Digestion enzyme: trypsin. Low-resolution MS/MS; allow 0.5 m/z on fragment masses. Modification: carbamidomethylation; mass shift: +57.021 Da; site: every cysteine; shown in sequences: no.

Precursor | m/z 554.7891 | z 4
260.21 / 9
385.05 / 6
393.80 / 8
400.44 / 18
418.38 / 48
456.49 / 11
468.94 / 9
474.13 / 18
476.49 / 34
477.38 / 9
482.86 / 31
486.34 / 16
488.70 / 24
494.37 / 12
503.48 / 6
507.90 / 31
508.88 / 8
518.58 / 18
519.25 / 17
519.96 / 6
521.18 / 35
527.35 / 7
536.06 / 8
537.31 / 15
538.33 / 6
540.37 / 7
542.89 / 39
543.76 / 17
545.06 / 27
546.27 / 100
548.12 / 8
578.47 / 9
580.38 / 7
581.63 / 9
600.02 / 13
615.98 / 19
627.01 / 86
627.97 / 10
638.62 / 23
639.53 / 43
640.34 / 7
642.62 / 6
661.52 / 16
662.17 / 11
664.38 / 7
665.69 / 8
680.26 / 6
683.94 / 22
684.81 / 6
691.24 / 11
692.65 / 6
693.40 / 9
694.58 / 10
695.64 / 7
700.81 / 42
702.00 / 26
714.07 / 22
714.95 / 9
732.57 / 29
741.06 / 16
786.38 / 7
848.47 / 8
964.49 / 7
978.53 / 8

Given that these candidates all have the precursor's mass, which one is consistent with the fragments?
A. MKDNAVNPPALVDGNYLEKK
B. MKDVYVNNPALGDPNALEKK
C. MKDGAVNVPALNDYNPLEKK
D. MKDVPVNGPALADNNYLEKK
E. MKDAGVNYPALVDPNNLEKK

B, peptide MKDVYVNNPALGDPNALEKK.

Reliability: very strong
Fragment matches: 260.21 [b2]; 400.44 [y7²⁺]; 418.38 [y12³⁺]; 456.49 [y13³⁺]; 474.13 [b4]; 482.86 [b8²⁺]; 486.34 [y9²⁺]; 494.37 [y14³⁺]; 542.89 [y10²⁺]; 578.47 [y11²⁺]; 627.01 [y12²⁺]; 683.94 [y13²⁺]; 741.06 [y14²⁺]; 964.49 [b8]